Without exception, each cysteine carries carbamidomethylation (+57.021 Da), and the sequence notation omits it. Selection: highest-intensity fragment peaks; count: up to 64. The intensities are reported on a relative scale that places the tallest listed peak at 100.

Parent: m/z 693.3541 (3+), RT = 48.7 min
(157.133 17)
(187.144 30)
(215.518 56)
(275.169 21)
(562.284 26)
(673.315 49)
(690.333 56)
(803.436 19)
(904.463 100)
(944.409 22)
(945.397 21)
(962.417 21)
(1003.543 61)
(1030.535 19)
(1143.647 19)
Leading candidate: AAATDM(ox)LGNTLVTIQTGEAGK (probable, 90%)
Modified residues: oxidation on M6 | Molecular formula: C86H148N24O33S | Monoisotopic mass: 2077.0361 Da | Mass error: +2.1 ppm | Matched intensity: 74% | Backbone bonds with an ion: 7 of 20 | Observed mass: 2077.040 Da
Interpreted peaks: 275.169 [y3] | 562.284 [y6] | 673.315 [y7-NH3] | 690.333 [y7] | 803.436 [y8] | 904.463 [y9] | 944.409 [b10-H2O] | 945.397 [b10-NH3] | 962.417 [b10] | 1003.543 [y10]

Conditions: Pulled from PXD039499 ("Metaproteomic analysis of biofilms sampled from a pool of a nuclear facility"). Sample details: organism: biofilm bacterial community (Sphingomonas, Caulobacter, Acidovorax); material: biofilm scraped from pool wall; setting: storage pool for radioactive materials in a nuclear facility. Proteolysis: trypsin. MS instrument: Q Exactive HF.